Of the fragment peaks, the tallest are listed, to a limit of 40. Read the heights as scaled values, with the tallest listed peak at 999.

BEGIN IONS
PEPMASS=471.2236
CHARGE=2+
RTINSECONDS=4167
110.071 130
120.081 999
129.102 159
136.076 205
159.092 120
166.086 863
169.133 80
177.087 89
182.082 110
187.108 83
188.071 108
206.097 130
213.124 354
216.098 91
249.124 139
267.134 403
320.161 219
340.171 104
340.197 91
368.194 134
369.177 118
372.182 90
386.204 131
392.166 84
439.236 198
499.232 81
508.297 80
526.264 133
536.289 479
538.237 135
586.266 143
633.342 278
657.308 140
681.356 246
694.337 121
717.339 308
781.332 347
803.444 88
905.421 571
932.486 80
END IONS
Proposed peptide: QSAVMSATF (very high)
Mods: none
Elemental formula: C40H64N10O14S
Theoretical neutral mass: 940.4324 Da
Error: +0.2 ppm
Explained intensity: 42%
Species: Homo sapiens
Assignments:
120.081,immonium F
166.086,y1
216.098,b2
249.124,y2-H2O
267.134,y2
320.161,y3-H2O
368.194,b4-H2O
369.177,b4-NH3
386.204,b4
499.232,b5-H2O
538.237,y5-H2O
586.266,b6-H2O
657.308,b7-H2O

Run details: This sample is of Homo sapiens origin. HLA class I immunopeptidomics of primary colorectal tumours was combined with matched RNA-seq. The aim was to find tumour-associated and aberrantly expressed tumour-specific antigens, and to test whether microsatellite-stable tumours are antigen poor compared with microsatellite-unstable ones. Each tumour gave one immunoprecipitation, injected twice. These are peptides measured without any protease digest. The experiment used Orbitrap Ascend as its mass spectrometer.